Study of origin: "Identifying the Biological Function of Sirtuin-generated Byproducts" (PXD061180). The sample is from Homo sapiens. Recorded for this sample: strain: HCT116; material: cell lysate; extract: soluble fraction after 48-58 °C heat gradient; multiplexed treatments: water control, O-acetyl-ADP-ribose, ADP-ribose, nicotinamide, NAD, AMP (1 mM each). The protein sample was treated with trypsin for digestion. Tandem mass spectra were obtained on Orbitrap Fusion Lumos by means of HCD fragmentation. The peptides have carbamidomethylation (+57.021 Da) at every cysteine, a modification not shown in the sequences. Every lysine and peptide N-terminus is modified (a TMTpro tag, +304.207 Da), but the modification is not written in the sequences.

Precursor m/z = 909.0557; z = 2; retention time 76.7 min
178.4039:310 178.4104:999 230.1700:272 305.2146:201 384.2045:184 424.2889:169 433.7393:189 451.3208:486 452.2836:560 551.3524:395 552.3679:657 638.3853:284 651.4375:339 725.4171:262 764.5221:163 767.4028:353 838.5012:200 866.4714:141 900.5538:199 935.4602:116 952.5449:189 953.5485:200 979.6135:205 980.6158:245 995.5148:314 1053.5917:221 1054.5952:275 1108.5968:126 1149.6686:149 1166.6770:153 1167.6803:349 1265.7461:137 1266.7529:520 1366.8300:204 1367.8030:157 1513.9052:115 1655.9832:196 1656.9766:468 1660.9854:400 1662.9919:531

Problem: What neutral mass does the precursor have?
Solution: By the relation M = (m/z − 1.00728) × 2, M is 1816.097 Da.

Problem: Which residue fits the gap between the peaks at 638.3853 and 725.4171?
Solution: Peak-to-peak difference 87.0318; matches serine (S), residue mass 87.0320.

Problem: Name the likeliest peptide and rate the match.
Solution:
* FVSSINTLVTK [0.99]

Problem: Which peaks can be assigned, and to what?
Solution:
451.32: y1 +K
552.37: y2 +T
651.44: y3 +V
764.52: y4 +L
979.61: y6 +NT
1266.75: y9 +SSI
452.28: b1 +F
551.35: b2 +V
638.39: b3 +S
725.42: b4 +S
838.50: b5 +I
952.54: b6 +N
1053.59: b7 +T
1166.68: b8 +L
1265.75: b9 +V
424.29: a1
305.21: tag ion
953.55: b6 13C
980.62: y6 13C
1054.60: b7 13C

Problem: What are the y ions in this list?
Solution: y1, y2, y3, y4, y6 and y9.

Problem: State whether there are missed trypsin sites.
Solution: Missed sites: 0.

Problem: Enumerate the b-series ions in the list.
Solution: b1, b2, b3, b4, b5, b6, b7, b8 and b9.